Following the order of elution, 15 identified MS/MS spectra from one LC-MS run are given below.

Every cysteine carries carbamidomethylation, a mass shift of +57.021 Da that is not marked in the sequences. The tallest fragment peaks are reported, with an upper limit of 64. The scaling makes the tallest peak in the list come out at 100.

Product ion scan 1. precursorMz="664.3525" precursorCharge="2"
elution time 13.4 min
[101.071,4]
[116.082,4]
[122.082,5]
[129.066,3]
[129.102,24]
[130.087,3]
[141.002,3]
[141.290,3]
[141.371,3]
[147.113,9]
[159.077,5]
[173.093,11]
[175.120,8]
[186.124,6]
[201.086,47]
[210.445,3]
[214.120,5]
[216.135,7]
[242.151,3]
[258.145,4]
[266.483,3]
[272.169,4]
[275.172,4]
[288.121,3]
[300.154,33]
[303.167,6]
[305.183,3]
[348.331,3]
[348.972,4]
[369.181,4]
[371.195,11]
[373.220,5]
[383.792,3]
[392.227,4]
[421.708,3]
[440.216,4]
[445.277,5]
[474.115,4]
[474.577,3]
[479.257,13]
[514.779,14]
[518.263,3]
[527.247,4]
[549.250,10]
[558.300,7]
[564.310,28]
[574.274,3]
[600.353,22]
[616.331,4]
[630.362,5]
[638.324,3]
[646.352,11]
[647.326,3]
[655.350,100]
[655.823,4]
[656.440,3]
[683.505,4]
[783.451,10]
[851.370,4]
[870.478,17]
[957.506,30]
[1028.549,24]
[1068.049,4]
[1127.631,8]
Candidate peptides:
  AEVASSKPGQTPR | 0.99
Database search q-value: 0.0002
Interpreted peaks: 101.071: Q immonium | 159.077: int. AS | 173.093: a2 | 175.120: y1 | 201.086: b2 | 216.135: int. SK | 258.145: int. VAS | 272.169: y2 | 300.154: b3 | 303.167: int. SSK | 371.195: b4 | 373.220: y3 | 392.227: y7^2 | 440.216: b5-H2O | 479.257: y9^2 | 514.779: y10^2 | 527.247: b6-H2O | 558.300: y5 | 564.310: y11^2 | 638.324: y6-NH3 | 655.350: y6 | 783.451: y7 | 870.478: y8 | 957.506: y9 | 1028.549: y10 | 1127.631: y11

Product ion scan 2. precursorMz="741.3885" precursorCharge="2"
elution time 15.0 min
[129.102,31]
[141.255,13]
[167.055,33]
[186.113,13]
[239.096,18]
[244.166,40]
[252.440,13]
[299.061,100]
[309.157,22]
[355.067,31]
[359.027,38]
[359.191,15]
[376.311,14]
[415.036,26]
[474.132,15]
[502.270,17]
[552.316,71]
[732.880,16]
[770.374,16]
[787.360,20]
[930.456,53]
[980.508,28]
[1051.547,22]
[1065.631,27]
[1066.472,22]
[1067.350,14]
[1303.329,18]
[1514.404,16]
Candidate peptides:
  KSSQAGGATAAPPNPK | 0.90
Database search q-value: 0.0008
Interpreted peaks: 129.102: y1-H2O | 244.166: y2 | 309.157: int. PPN | 502.270: b5 | 552.316: y5 | 732.880: p-NH3^2 | 770.374: b9-H2O | 930.456: b11 | 980.508: y11 | 1051.547: y12

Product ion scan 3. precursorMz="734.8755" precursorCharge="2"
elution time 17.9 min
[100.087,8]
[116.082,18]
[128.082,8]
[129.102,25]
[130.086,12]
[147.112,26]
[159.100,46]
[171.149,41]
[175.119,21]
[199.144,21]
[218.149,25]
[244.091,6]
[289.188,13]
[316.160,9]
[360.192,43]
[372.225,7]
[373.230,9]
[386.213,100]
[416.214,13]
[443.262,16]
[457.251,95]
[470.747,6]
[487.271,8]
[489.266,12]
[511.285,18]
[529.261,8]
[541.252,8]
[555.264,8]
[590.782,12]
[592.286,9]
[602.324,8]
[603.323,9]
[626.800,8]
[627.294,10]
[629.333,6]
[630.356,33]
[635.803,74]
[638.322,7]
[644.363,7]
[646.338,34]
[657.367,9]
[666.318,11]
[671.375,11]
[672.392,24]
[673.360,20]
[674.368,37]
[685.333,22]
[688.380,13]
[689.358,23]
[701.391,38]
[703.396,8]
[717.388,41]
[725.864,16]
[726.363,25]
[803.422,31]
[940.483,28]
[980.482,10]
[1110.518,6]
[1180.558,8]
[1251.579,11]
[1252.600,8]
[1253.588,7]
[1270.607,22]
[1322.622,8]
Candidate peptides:
  VVSNEHSQVEAAAK | 0.99
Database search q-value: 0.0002
Interpreted peaks: 129.102: y1-H2O | 130.086: y1-NH3 | 147.112: y1 | 171.149: a2 | 199.144: b2 | 218.149: y2 | 289.188: y3 | 470.747: y9^2 | 489.266: y5 | 529.261: b5 | 555.264: b10^2 | 590.782: b11^2 | 592.286: y11^2 | 626.800: y12-H2O^2 | 627.294: y12-NH3^2 | 635.803: y12^2 | 638.322: a6 | 666.318: b6 | 685.333: y13^2 | 725.864: p-H2O^2 | 726.363: p-NH3^2 | 803.422: y8 | 940.483: y9 | 980.482: b9 | 1180.558: b11 | 1252.600: y12-H2O | 1270.607: y12 | 1322.622: b13

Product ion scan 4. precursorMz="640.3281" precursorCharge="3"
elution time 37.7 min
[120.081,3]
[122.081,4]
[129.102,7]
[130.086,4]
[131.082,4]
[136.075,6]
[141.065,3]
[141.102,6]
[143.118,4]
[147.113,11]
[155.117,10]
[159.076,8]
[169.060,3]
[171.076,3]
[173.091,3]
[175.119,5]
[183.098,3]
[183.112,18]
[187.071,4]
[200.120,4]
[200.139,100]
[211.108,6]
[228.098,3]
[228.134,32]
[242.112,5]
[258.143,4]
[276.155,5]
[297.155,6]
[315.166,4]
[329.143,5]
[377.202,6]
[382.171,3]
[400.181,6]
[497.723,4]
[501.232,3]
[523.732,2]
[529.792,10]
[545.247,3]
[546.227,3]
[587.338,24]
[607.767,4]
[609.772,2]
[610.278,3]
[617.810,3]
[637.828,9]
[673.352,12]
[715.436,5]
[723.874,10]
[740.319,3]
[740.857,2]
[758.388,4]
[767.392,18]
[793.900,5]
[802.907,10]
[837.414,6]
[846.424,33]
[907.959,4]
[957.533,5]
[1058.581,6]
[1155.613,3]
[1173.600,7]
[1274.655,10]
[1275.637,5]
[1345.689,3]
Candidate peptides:
  NLSASTATDTNQKPLTEK | 0.99
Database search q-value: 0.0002
Interpreted peaks: 129.102: y1-H2O | 130.086: y1-NH3 | 131.082: int. SA-CO | 141.065: int. SA-H2O | 147.113: y1 | 159.076: int. SA | 173.091: int. TA | 200.139: a2 | 211.108: b2-NH3 | 228.134: b2 | 258.143: y2-H2O | 276.155: y2 | 297.155: b3-H2O | 315.166: b3 | 377.202: y3 | 529.792: y9^2 | 587.338: y5 | 637.828: y11^2 | 673.352: y12^2 | 715.436: y6 | 723.874: y13^2 | 758.388: y14-H2O^2 | 767.392: y14^2 | 793.900: y15-H2O^2 | 802.907: y15^2 | 837.414: y16-H2O^2 | 846.424: y16^2 | 957.533: y8 | 1058.581: y9 | 1173.600: y10 | 1274.655: y11 | 1345.689: y12

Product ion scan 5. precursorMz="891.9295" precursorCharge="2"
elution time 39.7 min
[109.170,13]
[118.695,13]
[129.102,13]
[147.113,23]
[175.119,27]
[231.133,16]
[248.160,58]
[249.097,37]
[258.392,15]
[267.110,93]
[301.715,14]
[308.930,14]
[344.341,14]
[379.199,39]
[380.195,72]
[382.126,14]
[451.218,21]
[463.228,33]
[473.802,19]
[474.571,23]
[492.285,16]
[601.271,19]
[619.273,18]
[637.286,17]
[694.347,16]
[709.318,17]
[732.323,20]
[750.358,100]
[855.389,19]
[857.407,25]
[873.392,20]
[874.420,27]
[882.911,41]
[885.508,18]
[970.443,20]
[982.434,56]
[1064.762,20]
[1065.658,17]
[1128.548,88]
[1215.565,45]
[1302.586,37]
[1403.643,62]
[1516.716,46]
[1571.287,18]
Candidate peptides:
  EHLTSSPAEEAQEQVK | 0.90
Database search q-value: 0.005
Interpreted peaks: 129.102: y1-H2O | 147.113: y1 | 249.097: b2-H2O | 267.110: b2 | 380.195: b3 | 463.228: b4-H2O | 637.286: b6-H2O | 750.358: y14-NH3^2 | 882.911: p-H2O^2 | 1128.548: y10 | 1215.565: y11 | 1403.643: y13

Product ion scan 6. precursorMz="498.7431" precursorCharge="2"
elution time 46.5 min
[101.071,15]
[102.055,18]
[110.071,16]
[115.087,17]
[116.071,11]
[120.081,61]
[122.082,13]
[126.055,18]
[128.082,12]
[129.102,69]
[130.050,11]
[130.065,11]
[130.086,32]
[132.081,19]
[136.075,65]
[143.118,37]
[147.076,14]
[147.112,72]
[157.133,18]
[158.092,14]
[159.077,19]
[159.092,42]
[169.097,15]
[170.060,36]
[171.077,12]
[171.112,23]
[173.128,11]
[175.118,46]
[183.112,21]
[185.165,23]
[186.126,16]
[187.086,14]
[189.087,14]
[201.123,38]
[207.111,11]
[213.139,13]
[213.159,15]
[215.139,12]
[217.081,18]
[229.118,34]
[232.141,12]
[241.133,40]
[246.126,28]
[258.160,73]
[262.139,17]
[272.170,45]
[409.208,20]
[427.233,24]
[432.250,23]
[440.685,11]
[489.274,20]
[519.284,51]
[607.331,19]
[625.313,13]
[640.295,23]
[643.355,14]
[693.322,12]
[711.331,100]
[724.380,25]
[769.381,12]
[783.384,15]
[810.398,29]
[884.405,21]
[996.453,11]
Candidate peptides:
  WVASGSFDK | 0.99
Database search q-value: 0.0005
Interpreted peaks: 120.081: F immonium | 129.102: y1-H2O | 130.086: y1-NH3 | 147.112: y1 | 159.092: W immonium | 258.160: a2 | 262.139: y2 | 409.208: y3 | 640.295: y6 | 693.322: y7-H2O | 711.331: y7 | 810.398: y8

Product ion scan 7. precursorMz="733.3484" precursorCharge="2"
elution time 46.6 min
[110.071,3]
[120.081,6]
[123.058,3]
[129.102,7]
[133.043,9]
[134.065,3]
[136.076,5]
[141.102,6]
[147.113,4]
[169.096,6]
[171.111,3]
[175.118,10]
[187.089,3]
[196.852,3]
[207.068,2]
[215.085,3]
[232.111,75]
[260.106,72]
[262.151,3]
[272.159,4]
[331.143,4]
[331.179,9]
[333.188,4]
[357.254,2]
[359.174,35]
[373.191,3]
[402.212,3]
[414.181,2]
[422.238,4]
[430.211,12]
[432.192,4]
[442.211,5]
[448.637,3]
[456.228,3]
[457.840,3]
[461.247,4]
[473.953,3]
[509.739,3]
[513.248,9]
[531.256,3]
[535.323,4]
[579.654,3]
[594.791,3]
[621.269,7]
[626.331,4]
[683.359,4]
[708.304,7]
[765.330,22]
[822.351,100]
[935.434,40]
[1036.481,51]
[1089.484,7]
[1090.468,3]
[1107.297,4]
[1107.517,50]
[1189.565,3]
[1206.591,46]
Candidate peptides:
  CVVATLGGSCGAASR | 0.99
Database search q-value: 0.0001
Interpreted peaks: 133.043: a1 | 171.111: int. VA | 175.118: y1 | 232.111: a2 | 260.106: b2 | 262.151: y2 | 272.159: int. VAT | 331.179: a3 | 333.188: y3 | 359.174: b3 | 430.211: b4 | 461.247: y5 | 509.739: y11-H2O^2 | 513.248: b5-H2O | 531.256: b5 | 594.791: y13-H2O^2 | 626.331: b6-H2O | 683.359: b7-H2O | 708.304: y7 | 765.330: y8 | 822.351: y9 | 935.434: y10 | 1036.481: y11 | 1107.517: y12 | 1189.565: y13-NH3 | 1206.591: y13

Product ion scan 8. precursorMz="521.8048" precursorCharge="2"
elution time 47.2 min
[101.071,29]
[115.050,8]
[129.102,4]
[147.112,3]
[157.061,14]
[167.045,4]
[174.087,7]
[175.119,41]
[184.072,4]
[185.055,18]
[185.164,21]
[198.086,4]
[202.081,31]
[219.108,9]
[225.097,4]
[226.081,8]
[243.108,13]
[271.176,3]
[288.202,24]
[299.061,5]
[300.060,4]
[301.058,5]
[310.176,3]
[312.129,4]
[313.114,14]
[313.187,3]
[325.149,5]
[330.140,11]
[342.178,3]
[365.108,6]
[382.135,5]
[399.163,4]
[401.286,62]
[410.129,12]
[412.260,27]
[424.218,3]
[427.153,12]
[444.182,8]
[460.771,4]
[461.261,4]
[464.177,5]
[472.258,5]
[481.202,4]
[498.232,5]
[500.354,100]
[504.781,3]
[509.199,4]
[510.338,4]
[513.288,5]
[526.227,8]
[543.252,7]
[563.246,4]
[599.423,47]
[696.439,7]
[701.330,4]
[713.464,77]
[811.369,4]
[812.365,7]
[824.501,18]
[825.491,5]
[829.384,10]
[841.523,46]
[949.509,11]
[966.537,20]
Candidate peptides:
  SNQNVVLLR | 0.99
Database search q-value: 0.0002
Interpreted peaks: 101.071: Q immonium | 174.087: a2 | 175.119: y1 | 184.072: b2-H2O | 185.055: b2-NH3 | 202.081: b2 | 243.108: int. NQ | 271.176: y2-NH3 | 288.202: y2 | 312.129: b3-H2O | 313.114: b3-NH3 | 313.187: int. NVV | 330.140: b3 | 342.178: int. QNV | 401.286: y3 | 427.153: b4-NH3 | 444.182: b4 | 500.354: y4 | 513.288: p-NH3^2 | 526.227: b5-NH3 | 543.252: b5 | 599.423: y5 | 696.439: y6-NH3 | 713.464: y6 | 824.501: y7-NH3 | 841.523: y7

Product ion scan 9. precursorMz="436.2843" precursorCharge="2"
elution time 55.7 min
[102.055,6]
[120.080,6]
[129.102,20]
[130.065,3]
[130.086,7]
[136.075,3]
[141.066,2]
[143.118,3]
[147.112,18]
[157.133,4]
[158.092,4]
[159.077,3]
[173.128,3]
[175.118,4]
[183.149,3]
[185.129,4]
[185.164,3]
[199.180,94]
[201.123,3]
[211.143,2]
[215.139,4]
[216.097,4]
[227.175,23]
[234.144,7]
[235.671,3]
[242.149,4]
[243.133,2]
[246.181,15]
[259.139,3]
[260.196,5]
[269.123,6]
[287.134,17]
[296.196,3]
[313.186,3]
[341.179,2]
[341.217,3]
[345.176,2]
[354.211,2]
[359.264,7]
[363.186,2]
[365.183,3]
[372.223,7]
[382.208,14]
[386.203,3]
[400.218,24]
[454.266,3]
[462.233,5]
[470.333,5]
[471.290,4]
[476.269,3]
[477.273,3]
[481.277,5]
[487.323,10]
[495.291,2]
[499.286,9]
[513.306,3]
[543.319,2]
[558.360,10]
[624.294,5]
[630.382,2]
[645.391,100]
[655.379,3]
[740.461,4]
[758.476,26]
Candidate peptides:
  ILSAGALVK | 0.99
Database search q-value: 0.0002
Interpreted peaks: 129.102: y1-H2O | 130.086: y1-NH3 | 141.066: int. SA-H2O | 147.112: y1 | 157.133: int. AL-CO | 159.077: int. SA | 173.128: int. LS-CO | 185.129: int. AL | 199.180: a2 | 201.123: int. LS | 216.097: int. SAG | 227.175: b2 | 242.149: int. GAL | 246.181: y2 | 287.134: int. SAGA | 296.196: b3-H2O | 313.186: int. AGAL | 341.217: int. GALV | 359.264: y3 | 487.323: y5 | 495.291: b6-H2O | 513.306: b6 | 558.360: y6 | 645.391: y7 | 740.461: y8-H2O | 758.476: y8

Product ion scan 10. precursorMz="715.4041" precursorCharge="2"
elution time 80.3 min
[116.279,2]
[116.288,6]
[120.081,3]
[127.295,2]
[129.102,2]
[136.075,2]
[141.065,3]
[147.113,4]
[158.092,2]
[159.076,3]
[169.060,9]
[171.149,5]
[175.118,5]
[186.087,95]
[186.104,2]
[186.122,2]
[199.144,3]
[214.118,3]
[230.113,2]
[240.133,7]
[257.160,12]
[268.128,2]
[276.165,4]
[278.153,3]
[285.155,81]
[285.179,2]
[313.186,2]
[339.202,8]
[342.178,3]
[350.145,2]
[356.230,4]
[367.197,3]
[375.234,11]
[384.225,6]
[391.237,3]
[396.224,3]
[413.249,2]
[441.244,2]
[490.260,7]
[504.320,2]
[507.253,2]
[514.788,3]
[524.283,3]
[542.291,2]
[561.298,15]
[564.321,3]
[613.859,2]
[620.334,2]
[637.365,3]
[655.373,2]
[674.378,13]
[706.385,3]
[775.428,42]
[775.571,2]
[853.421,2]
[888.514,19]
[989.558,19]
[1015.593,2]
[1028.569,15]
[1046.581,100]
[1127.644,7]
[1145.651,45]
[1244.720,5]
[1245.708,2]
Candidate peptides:
  ANVVGTLTLADVTR | 0.99
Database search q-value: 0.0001
Interpreted peaks: 141.065: int. GT-H2O | 158.092: a2 | 159.076: int. GT | 169.060: b2-NH3 | 171.149: int. VV-CO | 175.118: y1 | 186.087: b2 | 186.122: int. NV-CO | 199.144: int. VV | 214.118: int. NV | 257.160: a3 | 268.128: b3-NH3 | 276.165: y2 | 285.155: b3 | 313.186: int. NVV | 356.230: a4 | 367.197: b4-NH3 | 375.234: y3 | 384.225: b4 | 413.249: a5 | 441.244: b5 | 490.260: y4 | 514.788: y10-H2O^2 | 524.283: b6-H2O | 542.291: b6 | 561.298: y5 | 564.321: y11-H2O^2 | 613.859: y12-H2O^2 | 637.365: b7-H2O | 655.373: b7 | 674.378: y6 | 775.428: y7 | 888.514: y8 | 989.558: y9 | 1028.569: y10-H2O | 1046.581: y10 | 1127.644: y11-H2O | 1145.651: y11 | 1244.720: y12

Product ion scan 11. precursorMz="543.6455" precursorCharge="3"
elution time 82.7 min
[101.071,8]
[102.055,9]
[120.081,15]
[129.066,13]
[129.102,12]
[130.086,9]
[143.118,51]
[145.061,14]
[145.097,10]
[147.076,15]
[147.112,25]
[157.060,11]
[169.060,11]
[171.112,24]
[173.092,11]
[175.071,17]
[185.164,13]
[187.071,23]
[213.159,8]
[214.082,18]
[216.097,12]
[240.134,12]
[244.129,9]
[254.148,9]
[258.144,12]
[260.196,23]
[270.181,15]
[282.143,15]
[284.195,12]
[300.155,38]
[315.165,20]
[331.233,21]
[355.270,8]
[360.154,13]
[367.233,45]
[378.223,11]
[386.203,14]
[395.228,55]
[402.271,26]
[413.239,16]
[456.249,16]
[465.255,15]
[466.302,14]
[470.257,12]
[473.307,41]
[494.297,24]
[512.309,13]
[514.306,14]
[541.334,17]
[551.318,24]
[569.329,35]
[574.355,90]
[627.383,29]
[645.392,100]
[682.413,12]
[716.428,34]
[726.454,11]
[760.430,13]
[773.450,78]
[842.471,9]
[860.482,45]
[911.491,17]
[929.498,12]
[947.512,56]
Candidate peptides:
  EGLLVGISSGAATAAAIK | 0.99
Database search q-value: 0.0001
Interpreted peaks: 101.071: int. GA-CO | 102.055: a1 | 129.066: int. GA | 129.102: y1-H2O | 130.086: y1-NH3 | 143.118: int. GL-CO | 145.061: int. SG | 145.097: int. AT-CO | 147.076: int. SS-CO | 147.112: y1 | 157.060: int. SS-H2O | 169.060: b2-H2O | 171.112: int. GL | 173.092: int. AT | 175.071: int. SS | 185.164: int. LV-CO | 187.071: b2 | 213.159: int. LV | 216.097: int. SGA | 240.134: int. GIS-H2O | 244.129: int. AAT | 258.144: int. GIS | 260.196: y2 | 270.181: int. LVG | 282.143: b3-H2O | 284.195: int. GLL | 300.155: b3 | 315.165: int. AATA | 331.233: y3 | 378.223: y9-H2O^2 | 395.228: b4-H2O | 402.271: y4 | 413.239: b4 | 465.255: y11-H2O^2 | 473.307: y5 | 494.297: b5-H2O | 512.309: b5 | 541.334: a6 | 551.318: b6-H2O | 569.329: b6 | 574.355: y6 | 627.383: y7-H2O | 645.392: y7 | 682.413: b7 | 716.428: y8 | 773.450: y9 | 842.471: y10-H2O | 860.482: y10 | 929.498: y11-H2O | 947.512: y11

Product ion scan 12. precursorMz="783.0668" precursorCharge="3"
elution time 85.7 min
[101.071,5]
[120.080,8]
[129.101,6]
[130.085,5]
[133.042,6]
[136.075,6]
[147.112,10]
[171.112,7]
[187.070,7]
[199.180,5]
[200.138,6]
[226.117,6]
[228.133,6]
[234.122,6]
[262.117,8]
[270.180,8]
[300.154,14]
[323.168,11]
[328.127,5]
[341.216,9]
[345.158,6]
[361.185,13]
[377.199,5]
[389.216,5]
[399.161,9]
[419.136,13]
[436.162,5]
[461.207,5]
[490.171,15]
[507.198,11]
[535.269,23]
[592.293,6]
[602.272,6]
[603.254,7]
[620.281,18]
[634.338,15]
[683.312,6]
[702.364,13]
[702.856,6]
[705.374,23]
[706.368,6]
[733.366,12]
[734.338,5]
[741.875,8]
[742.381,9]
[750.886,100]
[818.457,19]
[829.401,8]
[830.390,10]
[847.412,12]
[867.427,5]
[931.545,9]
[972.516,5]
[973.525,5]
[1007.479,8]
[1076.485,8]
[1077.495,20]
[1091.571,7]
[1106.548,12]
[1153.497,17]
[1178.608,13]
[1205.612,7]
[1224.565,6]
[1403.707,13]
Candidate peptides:
  QFCAIINPPQSCILAVGTTEK | 0.99
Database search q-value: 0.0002
Interpreted peaks: 101.071: a1 | 120.080: F immonium | 129.101: y1-H2O | 130.085: y1-NH3 | 133.042: C(cam) immonium | 147.112: y1 | 171.112: int. AV | 200.138: int. IN-CO | 226.117: int. PQ | 228.133: int. IN | 323.168: int. PPQ | 341.216: int. IIN | 345.158: int. CAI | 377.199: y3 | 419.136: b3-NH3 | 436.162: b3 | 490.171: b4-NH3 | 507.198: b4 | 535.269: y5 | 602.272: b5-H2O | 603.254: b5-NH3 | 620.281: b5 | 634.338: y6 | 683.312: int. PPQSCI | 702.364: y13^2 | 705.374: y7 | 733.366: b6 | 741.875: y14-H2O^2 | 742.381: y14-H2O^2+i | 750.886: y14^2 | 818.457: y8 | 829.401: b7-H2O | 830.390: b7-NH3 | 847.412: b7 | 931.545: y9 | 1091.571: y10 | 1178.608: y11 | 1403.707: y13

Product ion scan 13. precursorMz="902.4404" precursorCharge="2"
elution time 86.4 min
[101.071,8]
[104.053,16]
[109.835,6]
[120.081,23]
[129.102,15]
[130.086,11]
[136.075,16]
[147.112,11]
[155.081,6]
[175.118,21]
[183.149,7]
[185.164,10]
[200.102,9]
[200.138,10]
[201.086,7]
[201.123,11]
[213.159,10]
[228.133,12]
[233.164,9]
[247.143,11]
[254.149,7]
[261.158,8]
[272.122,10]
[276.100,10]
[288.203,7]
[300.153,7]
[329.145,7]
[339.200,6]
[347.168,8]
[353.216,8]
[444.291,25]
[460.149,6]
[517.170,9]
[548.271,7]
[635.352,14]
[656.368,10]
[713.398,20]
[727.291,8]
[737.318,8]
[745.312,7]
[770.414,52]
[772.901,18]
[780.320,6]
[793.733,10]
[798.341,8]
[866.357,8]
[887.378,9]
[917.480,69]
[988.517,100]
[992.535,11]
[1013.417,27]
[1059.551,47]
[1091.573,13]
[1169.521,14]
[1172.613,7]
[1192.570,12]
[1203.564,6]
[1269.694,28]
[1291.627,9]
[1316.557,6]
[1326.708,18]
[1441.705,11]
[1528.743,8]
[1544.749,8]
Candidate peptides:
  SGMSDGPLAAFGGPDGVIR | 0.99
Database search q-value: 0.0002
Interpreted peaks: 104.053: M immonium | 120.081: F immonium | 155.081: int. GP | 175.118: y1 | 185.164: int. VI-CO | 213.159: int. VI | 272.122: int. DGV | 276.100: b3 | 288.203: y2 | 339.200: int. GPLA | 347.168: int. AAFG | 353.216: int. PLAA | 444.291: y4 | 460.149: b5-H2O | 517.170: b6-H2O | 635.352: y13^2 | 656.368: y6 | 713.398: y7 | 745.312: b8 | 770.414: y8 | 798.341: b9-H2O | 887.378: b10 | 917.480: y9 | 988.517: y10 | 1059.551: y11 | 1269.694: y13 | 1326.708: y14

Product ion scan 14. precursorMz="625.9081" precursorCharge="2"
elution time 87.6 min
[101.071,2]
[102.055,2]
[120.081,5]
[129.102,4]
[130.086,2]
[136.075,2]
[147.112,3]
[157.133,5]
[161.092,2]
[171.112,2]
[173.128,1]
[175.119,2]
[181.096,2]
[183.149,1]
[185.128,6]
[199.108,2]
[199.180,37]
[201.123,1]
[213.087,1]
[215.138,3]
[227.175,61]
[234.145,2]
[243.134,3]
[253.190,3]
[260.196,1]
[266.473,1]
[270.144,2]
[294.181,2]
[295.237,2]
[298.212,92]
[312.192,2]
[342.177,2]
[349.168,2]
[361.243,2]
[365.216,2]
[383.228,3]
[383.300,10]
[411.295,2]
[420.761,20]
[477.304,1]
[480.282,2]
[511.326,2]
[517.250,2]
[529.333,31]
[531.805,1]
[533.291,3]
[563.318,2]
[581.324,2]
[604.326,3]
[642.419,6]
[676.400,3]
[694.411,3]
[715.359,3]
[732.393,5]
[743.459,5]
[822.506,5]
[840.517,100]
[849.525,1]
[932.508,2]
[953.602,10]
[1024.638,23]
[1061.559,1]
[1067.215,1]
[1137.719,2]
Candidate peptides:
  ILALPTLPATLK | 0.99
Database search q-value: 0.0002
Interpreted peaks: 129.102: y1-H2O | 130.086: y1-NH3 | 147.112: y1 | 157.133: int. LA-CO | 171.112: int. PT-CO | 181.096: int. PT-H2O | 185.128: int. LA | 199.108: int. PT | 199.180: a2 | 215.138: int. TL | 227.175: b2 | 260.196: y2 | 270.144: int. PAT | 294.181: int. LPT-H2O | 298.212: b3 | 312.192: int. LPT | 361.243: y3 | 383.228: int. ALPT | 383.300: a4 | 411.295: b4 | 420.761: y8^2 | 477.304: y9^2 | 480.282: int. PTLPA | 511.326: y5-H2O | 529.333: y5 | 581.324: int. PTLPAT | 642.419: y6 | 743.459: y7 | 822.506: y8-H2O | 840.517: y8 | 953.602: y9 | 1024.638: y10 | 1137.719: y11

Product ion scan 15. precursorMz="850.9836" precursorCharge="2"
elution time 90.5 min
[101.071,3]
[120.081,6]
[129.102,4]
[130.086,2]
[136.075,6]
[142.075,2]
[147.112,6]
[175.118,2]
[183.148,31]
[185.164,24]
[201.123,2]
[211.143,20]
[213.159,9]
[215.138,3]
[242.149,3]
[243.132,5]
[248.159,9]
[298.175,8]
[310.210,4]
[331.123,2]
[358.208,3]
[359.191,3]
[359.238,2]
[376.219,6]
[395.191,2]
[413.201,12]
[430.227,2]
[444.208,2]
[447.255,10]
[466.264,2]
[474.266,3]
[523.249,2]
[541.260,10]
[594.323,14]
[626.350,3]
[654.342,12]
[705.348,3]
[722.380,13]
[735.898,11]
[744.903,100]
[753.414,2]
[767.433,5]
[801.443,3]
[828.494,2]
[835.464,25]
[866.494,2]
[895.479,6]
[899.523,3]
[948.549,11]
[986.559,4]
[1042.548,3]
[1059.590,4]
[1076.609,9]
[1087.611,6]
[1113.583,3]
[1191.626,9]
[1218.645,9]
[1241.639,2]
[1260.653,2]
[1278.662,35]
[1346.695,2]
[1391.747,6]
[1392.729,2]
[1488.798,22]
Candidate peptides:
  VIPLSDQILQFAQTK | 0.99
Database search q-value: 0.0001
Interpreted peaks: 101.071: Q immonium | 120.081: F immonium | 129.102: y1-H2O | 130.086: y1-NH3 | 147.112: y1 | 183.148: int. IP-CO | 185.164: a2 | 201.123: int. LS | 211.143: int. IP | 213.159: b2 | 242.149: int. QI | 248.159: y2 | 298.175: int. PLS | 310.210: b3 | 331.123: int. SDQ | 358.208: y3-H2O | 359.191: y3-NH3 | 376.219: y3 | 413.201: int. PLSD | 430.227: y4-NH3 | 444.208: int. LSDQ | 447.255: y4 | 466.264: y8-NH3^2 | 541.260: int. PLSDQ | 594.323: y5 | 654.342: int. PLSDQI | 705.348: y6-NH3 | 722.380: y6 | 735.898: y13-H2O^2 | 744.903: y13^2 | 753.414: b7 | 801.443: y14^2 | 835.464: y7 | 866.494: b8 | 948.549: y8 | 1076.609: y9 | 1191.626: y10 | 1260.653: y11-H2O | 1278.662: y11 | 1391.747: y12 | 1488.798: y13

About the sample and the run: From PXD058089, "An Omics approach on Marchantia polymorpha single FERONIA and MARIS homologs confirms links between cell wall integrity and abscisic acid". Taxonomy: Marchantia polymorpha. Sample conditions: run type: fraction series; material: thallus with rhizoids; pooled conditions: Tak-1, Tak-2, Mpfer-1, Mpmri-1; extract: strong cation exchange fractionation; fraction: SCX fraction 6. Cleaved with trypsin. The peptide ions were fragmented by HCD; the mass spectrometer was Q Exactive Plus.